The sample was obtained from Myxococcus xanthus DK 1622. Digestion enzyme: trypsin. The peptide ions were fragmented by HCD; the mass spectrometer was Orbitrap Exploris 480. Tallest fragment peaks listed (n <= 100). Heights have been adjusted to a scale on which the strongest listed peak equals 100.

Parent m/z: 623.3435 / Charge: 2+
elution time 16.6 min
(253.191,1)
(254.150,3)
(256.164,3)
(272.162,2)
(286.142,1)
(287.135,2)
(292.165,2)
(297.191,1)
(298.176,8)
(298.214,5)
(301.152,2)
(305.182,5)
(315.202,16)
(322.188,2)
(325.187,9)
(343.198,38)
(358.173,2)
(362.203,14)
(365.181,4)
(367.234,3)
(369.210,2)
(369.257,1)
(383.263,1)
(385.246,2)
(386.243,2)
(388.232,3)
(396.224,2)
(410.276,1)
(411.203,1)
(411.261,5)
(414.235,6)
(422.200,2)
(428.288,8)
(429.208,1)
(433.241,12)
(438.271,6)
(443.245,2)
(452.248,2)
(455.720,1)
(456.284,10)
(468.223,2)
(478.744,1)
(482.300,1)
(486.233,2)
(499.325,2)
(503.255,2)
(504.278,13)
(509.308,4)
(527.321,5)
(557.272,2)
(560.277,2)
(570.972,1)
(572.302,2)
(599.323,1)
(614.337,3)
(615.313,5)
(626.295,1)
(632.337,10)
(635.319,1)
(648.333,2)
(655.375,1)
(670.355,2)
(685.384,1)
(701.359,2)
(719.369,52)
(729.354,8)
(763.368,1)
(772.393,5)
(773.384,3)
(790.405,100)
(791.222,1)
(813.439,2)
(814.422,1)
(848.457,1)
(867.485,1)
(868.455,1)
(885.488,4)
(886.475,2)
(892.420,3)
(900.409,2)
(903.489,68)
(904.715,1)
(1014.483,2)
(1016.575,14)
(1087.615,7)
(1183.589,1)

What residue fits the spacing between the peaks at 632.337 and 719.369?
The spacing comes out at 87.032. That corresponds to serine (S), residue mass 87.032.

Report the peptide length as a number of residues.
It contains 14 residues.

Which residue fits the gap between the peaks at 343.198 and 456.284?
Here the gap is 113.086, a match for leucine or isoleucine (L/I) with its residue mass of 113.084.

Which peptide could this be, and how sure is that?
SAALLASQAAGASK
Confidence: 0.99
Next best: n/a

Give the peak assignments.
y9 790.405
y10 903.489
y8 719.369
b4 343.198
a4 315.202
y4 362.203
y11 1016.575
y6 504.278
y5 433.241
b5 456.284
y7 632.337
b4-H2O 325.187
a5 428.288
y12 1087.615
b5-H2O 438.271
y9-H2O 772.393
int. ALL 298.214
y7-NH3 615.313
b6 527.321
y3 305.182
b6-H2O 509.308
y10-H2O 885.488
precursor-H2O 2+ 614.337
int. LAS-H2O 254.150
int. AAL 256.164
y9-NH3 773.384
int. LAS 272.162
int. ASQA 358.173
b9 813.439
a6 499.325
int. ASQ 287.135
y10 2+ 452.248
y8-H2O 701.359
int. LLAS 385.246
y10-H2O 2+ 443.245

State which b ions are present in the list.
b4, b5, b6 and b9.